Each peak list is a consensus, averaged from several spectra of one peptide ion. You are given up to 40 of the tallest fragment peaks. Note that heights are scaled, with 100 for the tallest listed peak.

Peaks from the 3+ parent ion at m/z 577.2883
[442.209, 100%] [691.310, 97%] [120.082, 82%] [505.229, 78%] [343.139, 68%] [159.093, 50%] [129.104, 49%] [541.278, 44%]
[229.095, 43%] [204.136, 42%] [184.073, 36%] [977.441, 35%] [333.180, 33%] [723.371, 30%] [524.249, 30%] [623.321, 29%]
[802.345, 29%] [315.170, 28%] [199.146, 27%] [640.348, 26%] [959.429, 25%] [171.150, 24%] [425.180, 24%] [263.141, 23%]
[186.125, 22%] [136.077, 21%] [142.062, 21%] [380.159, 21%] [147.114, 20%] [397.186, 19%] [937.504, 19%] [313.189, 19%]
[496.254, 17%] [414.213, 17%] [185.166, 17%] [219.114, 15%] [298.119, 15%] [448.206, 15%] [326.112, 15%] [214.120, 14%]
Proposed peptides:
- [+57.0215]-GNNVVVLGTQWGDEGK, 0.99
Formula: C74H116N22O26; Calculated monoisotopic mass: 1728.8431 Da; Bond coverage: 12 of 15; Source protein: Adenylosuccinate synthetase (purA, P0A7D4); Location: 2-17; Species: Escherichia coli
Fragment annotation:
y1-H2O+: 129.104
y1+: 147.114
immonium W: 159.093
internal-VV-CO: 171.150
y2-H2O+: 186.125
internal-VV: 199.146
y2+: 204.136
internal-NV: 214.120
b2+: 229.095
internal-NVV: 313.189
y3-H2O+: 315.170
b3-NH3+: 326.112
y3+: 333.180
b3+: 343.139
a4+: 414.213
b4-NH3+: 425.180
b4+: 442.209
y4+: 448.206
y5+: 505.229
b5-NH3+: 524.249
b5+: 541.278
b6-NH3+: 623.321
b6+: 640.348
y6+: 691.310
y7-NH3+: 802.345
y9-H2O+: 959.429
y9+: 977.441

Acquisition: This one is from Escherichia coli. Fragmentation technique: HCD.